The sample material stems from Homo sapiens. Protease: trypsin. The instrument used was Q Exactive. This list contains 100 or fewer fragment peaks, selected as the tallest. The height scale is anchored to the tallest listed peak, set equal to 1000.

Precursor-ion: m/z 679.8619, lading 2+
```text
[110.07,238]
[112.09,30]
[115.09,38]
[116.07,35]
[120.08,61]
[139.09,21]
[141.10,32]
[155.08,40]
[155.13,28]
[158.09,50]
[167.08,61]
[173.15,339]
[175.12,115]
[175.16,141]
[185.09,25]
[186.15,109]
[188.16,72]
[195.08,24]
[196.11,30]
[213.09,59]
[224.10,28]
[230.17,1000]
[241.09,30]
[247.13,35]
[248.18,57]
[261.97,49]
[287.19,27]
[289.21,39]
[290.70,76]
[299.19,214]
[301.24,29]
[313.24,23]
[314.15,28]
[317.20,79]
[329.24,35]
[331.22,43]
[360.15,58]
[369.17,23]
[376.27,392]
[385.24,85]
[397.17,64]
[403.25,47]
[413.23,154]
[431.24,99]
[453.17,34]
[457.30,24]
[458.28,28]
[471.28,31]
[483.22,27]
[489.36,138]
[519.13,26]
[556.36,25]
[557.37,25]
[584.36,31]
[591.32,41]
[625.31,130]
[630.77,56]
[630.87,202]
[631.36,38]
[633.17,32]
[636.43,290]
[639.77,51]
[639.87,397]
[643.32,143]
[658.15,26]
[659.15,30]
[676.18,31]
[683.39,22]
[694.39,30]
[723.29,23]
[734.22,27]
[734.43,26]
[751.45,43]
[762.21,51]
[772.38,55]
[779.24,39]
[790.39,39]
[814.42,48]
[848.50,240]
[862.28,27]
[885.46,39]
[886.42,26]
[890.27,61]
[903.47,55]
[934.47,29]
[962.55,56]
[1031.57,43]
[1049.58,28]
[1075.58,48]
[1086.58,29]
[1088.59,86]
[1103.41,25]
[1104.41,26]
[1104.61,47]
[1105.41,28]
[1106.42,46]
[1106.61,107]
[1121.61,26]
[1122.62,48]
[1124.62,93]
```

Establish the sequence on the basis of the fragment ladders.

For the precursor at m/z 679.8619 in charge state 2+, the neutral mass is 1357.709 Da.

Series: y; read from: C-terminus; start: water plus a proton (19.018):
y1 376.27: +357.25 = K(+229.16)
y2 489.36: +113.09 = L/I
y3 636.43: +147.07 = F
y4 751.45: +115.02 = D
y5 848.50: +97.05 = P
y6 962.55: +114.05 = N
From the last y ion to the intact peptide (MH+): 396.17 = S(+79.97) with the terminal +229.16

Series: b; read from: N-terminus; start: a proton (1.007):
b1 397.17: +396.16 = S(+79.97) with the terminal +229.16
b(n) 723.29: +326.12 = perhaps Y + Y
Gap from the last b ion to MH+ - H2O: 617.42 = a gap of unknown composition

Match: (tmt)-S(ph)NPDFLK(tmt), calculated mass 1357.705 Da. The masses do not tell L from I, so that choice is not read from the ladders.

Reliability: confident
Annotated peaks: 120.08 (immonium F) | 230.17 (whole tag) | 360.15 (internal PDF) | 369.17 (a1) | 376.27 (y1) | 397.17 (b1) | 413.23 (b2-H3PO4) | 483.22 (a2) | 489.36 (y2) | 625.31 (b4-H3PO4) | 630.87 (precursor-H3PO4++) | 636.43 (y3) | 723.29 (b4) | 734.43 (y4-NH3) | 751.45 (y4) | 772.38 (b5-H3PO4) | 848.50 (y5) | 885.46 (b6-H3PO4) | 962.55 (y6)